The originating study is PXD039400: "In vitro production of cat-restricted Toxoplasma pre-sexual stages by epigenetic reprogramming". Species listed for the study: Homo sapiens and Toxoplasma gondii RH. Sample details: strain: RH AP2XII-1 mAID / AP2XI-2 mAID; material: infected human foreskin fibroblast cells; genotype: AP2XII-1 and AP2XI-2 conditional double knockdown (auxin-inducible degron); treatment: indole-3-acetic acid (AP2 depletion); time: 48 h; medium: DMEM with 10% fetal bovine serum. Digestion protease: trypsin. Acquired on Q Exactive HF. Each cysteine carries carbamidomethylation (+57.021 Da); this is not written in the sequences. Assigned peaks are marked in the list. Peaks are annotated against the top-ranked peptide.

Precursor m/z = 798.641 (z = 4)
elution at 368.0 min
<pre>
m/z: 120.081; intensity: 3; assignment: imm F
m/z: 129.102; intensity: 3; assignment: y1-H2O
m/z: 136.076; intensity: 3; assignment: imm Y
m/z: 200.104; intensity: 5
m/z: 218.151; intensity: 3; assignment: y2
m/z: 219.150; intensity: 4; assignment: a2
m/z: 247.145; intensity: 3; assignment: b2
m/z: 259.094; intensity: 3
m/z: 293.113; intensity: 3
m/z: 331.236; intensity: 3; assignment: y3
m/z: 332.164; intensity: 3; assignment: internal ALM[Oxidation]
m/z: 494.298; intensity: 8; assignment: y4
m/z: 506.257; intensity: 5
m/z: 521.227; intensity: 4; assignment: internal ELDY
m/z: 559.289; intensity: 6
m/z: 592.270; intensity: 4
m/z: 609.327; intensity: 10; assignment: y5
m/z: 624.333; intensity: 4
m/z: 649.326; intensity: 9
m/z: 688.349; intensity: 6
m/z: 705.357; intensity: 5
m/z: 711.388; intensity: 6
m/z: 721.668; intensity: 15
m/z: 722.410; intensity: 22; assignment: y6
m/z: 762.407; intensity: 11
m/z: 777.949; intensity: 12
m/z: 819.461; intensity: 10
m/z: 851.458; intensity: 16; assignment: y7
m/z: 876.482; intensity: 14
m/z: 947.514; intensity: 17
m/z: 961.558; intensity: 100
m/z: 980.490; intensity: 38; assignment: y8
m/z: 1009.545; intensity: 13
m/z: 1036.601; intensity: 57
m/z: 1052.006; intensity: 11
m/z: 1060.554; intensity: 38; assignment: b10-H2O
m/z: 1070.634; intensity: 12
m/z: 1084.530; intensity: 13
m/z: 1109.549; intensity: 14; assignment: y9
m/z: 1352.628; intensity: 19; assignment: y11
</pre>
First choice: FVALM[Oxidation]AISQTIEYVQEDQEEELDYIAK (0.90)
Backbone bonds with an ion: 10 of 26; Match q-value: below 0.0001; Precursor neutral mass: 3190.535 Da